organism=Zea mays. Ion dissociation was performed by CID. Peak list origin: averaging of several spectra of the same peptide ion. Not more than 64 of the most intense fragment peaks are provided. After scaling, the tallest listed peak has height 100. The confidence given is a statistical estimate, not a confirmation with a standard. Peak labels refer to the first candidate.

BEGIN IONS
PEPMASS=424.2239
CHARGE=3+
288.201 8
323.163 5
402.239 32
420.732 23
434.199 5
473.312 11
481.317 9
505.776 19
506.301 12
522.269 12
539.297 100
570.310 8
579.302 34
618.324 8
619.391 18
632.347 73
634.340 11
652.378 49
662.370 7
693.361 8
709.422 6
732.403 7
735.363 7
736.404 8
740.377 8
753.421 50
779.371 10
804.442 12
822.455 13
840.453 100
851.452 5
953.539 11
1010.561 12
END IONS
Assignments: 288.20 -> y2, 402.24 -> y3, 539.30 -> y4, 652.38 -> y5, 753.42 -> y6, 840.45 -> y7, 420.73 -> y7++, 953.54 -> y8, 1010.56 -> y9, 505.78 -> y9++, 570.31 -> y10++, 522.27 -> y4-NH3, 736.40 -> y6-NH3, 822.46 -> y7-H2O
Best hit: MEGLSTLHNLR (prob. 99%)
Modifications: none; Elemental formula: C53H91N17O17S; Theoretical neutral mass: 1269.6500 Da; Bond coverage: 9 of 10; Order not fixed by the main ion series: L10-R11